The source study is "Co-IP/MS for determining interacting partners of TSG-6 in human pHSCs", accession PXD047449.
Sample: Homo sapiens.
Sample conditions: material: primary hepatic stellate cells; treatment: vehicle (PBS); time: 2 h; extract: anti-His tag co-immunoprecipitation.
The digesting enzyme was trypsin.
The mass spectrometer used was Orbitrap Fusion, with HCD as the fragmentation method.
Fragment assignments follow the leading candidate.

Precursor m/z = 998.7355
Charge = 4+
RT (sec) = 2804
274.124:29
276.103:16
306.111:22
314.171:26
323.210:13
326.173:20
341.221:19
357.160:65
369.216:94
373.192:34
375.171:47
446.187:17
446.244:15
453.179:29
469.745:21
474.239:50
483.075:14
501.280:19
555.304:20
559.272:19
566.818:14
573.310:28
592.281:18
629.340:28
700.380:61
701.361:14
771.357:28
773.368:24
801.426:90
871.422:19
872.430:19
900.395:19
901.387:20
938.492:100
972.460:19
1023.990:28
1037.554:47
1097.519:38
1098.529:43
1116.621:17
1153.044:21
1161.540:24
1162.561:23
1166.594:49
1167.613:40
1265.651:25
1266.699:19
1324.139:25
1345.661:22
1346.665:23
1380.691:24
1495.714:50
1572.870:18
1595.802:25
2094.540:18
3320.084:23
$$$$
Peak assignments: 274.124 = int. C(pam)V | 276.103 = int. TC(pam) | 306.111 = int. SW(diox) | 314.171 = int. VVD | 326.173 = int. PEV | 357.160 = b3-H2O | 373.192 = int. C(pam)VV | 375.171 = b3 | 446.187 = int. SKDD | 446.244 = a4 | 453.179 = int. FSW(diox) | 469.745 = y8++ | 474.239 = b4 | 501.280 = y4 | 555.304 = b5-H2O | 573.310 = b5 | 629.340 = y5 | 700.380 = y6 | 801.426 = y7 | 871.422 = y15++ | 938.492 = y8 | 1023.990 = y17++ | 1037.554 = y9 | 1097.519 = y18++ | 1153.044 = y19-NH3++ | 1161.540 = y19++ | 1166.594 = y10 | 1265.651 = y11 | 1324.139 = y22++ | 1345.661 = b12 | 1346.665 = b12 iso1 | 1380.691 = y12 | 1495.714 = y13
Proposed peptide: VTC(pam)VVVDISKDDPEVQFSW(diox)FVDDVEVHTAQTQPR (confidence 85%)
Modifications: propionamide on C3 and dioxidation on W19
Calculated monoisotopic mass: 3990.8946 Da
Precursor error: +4.6 ppm
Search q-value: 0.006
Precursor neutral mass: 3990.913 Da
Residues whose order the peaks leave open: V1-C3, V6-D12, P13-V15, S18-W19, F20-V21, T31-R34